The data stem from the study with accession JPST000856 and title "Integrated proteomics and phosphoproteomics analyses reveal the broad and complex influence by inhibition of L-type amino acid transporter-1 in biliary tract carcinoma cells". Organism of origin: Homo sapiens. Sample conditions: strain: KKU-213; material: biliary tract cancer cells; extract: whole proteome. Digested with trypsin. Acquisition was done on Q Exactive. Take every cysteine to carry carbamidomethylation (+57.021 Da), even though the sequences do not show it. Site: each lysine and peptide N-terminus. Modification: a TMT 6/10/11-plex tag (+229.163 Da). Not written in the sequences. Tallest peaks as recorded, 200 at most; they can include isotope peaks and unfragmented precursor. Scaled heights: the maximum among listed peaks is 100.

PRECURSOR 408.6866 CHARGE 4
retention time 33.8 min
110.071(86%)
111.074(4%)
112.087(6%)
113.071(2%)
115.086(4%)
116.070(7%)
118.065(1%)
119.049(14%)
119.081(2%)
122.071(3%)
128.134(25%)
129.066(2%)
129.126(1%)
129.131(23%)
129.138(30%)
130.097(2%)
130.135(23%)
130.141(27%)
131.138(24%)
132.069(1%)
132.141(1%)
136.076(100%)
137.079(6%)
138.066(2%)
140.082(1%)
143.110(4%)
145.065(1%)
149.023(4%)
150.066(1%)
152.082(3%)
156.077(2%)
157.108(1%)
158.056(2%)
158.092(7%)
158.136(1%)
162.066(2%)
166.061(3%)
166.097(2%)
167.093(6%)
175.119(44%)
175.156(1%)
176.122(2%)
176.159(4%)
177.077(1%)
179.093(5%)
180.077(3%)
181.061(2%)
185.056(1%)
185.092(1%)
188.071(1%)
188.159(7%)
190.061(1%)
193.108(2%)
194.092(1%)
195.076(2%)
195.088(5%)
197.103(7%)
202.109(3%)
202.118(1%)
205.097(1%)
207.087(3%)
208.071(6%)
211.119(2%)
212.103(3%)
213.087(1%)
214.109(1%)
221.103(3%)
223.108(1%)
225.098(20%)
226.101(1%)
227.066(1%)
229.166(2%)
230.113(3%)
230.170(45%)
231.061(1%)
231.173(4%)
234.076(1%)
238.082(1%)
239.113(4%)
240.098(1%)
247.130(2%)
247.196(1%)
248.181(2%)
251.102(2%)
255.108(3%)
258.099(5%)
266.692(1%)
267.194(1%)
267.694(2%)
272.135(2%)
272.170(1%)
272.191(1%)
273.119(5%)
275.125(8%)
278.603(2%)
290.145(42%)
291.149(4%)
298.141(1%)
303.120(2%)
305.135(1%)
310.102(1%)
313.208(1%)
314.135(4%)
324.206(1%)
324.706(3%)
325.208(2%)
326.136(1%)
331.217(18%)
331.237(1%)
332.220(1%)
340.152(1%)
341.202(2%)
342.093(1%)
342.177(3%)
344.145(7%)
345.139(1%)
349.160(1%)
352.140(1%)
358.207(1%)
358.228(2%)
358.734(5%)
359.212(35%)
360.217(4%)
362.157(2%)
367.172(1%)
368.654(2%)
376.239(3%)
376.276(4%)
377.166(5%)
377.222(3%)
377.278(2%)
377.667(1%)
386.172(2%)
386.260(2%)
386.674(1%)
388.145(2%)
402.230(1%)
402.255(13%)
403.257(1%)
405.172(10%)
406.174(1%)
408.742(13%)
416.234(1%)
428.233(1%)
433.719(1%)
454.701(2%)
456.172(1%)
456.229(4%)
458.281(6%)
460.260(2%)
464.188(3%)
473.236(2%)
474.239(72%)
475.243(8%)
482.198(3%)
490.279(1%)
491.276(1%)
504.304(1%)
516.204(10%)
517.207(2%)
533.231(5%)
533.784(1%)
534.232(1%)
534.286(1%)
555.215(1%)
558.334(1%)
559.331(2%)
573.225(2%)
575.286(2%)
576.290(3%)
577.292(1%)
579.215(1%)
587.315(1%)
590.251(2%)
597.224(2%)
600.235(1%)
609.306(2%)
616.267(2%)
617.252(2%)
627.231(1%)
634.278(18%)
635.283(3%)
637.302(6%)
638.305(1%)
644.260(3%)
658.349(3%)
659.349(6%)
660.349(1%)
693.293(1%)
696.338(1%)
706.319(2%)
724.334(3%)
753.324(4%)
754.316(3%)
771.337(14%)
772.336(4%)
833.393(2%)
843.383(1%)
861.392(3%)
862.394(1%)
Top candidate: EN(+0.98)YSHHTQDDR
Certainty: almost certain
Mods: deamidation on N2
Error: -0.1 ppm
Intensity explained: 75%
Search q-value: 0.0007
Measured neutral mass: 1630.717 Da
Assignments:
110.07  Imm-H
111.07  Imm-H iso1
112.09  Imm-R-NH3
128.13  tag reporter
129.13  tag reporter
129.13  tag reporter
129.14  tag reporter
130.14  tag reporter
130.14  tag reporter
131.14  tag reporter
132.14  tag reporter iso1
136.08  Imm-Y
137.08  Imm-Y iso1
157.11  y1-H2O
158.09  y1-NH3
175.12  y1
176.12  y1 iso1
197.10  internal SH-CO
202.12  internal TQ-CO
207.09  internal SH-H2O
211.12  internal HT-CO
212.10  internal TQ-H2O
221.10  internal HT-H2O
223.11  internal YS-CO
225.10  internal SH
226.10  internal SH iso1
230.11  internal TQ
230.17  intact tag
231.06  internal DD
231.17  intact tag iso1
239.11  internal HT
247.13  internal HH-CO
251.10  internal YS
272.14  y2-H2O
273.12  y2-NH3
275.13  internal HH
290.15  y2
291.15  y2 iso1
331.22  a1
332.22  a1 iso1
344.15  internal SHH-H2O
345.14  internal TQD
359.21  b1
360.22  b1 iso1
362.16  internal SHH
367.17  b7³⁺
377.17  y6-H2O²⁺
377.67  y6-H2O²⁺ iso1
386.17  y6²⁺
386.67  y6²⁺ iso1
388.15  y3-NH3
405.17  y3
406.17  y3 iso1
454.70  y7²⁺
456.23  b2-H2O
474.24  b2
475.24  b2 iso1
482.20  internal HTQD
516.20  y4-NH3
517.21  y4-NH3 iso1
533.23  y4
534.23  y4 iso1
609.31  a3
616.27  y5-H2O
617.25  y5-NH3
634.28  y5
635.28  y5 iso1
637.30  b3
638.31  b3 iso1
696.34  a4
706.32  b4-H2O
724.33  b4
753.32  y6-H2O
754.32  y6-NH3
771.34  y6
772.34  y6 iso1
833.39  a5
843.38  b5-H2O
861.39  b5
862.39  b5 iso1